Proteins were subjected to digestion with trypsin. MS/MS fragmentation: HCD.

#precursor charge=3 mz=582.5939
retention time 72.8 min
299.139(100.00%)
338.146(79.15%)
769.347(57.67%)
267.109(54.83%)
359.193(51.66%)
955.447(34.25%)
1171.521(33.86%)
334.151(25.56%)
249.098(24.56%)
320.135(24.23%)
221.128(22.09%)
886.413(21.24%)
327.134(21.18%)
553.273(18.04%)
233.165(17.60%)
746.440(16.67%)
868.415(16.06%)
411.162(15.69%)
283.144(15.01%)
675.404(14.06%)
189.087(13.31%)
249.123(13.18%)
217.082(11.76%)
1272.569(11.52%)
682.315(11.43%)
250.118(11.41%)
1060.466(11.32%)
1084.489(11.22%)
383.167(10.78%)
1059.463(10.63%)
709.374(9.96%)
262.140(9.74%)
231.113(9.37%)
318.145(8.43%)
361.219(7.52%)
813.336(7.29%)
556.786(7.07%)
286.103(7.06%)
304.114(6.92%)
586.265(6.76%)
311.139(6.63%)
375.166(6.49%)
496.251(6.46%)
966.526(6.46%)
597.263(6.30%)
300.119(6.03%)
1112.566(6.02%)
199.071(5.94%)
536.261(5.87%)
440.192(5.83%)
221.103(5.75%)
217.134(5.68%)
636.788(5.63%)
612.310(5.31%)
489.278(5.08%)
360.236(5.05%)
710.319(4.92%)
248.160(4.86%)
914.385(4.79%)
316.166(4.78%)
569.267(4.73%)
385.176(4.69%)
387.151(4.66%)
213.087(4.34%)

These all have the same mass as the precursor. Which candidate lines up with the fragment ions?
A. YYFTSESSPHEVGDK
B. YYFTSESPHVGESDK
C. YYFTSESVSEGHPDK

C, peptide YYFTSESVSEGHPDK. A count of matched b and y ions gives 10 for A, 10 for B and 16 for C.

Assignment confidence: 0.99
Peak identities:
| m/z | ion |
|---|---|
| 189.09 | internal-TS |
| 199.07 | internal-SE-H2O |
| 213.09 | internal-PD |
| 217.08 | internal-SE |
| 221.13 | internal-FT-CO |
| 231.11 | internal-FT-H2O |
| 249.12 | internal-FT |
| 262.14 | y(2) |
| 283.14 | internal-YF-CO |
| 286.10 | internal-SES-H2O |
| 299.14 | a(2) |
| 304.11 | internal-SES |
| 311.14 | internal-YF |
| 327.13 | b(2) |
| 359.19 | y(3) |
| 385.18 | y(7)++ |
| 411.16 | internal-SEGH |
| 496.25 | y(4) |
| 553.27 | y(5) |
| 586.27 | y(11)++ |
| 636.79 | y(12)++ |
| 682.32 | y(6) |
| 710.32 | y(13)++ |
| 769.35 | y(7) |
| 868.42 | y(8) |
| 955.45 | y(9) |
| 1084.49 | y(10) |
| 1171.52 | y(11) |
| 1272.57 | y(12) |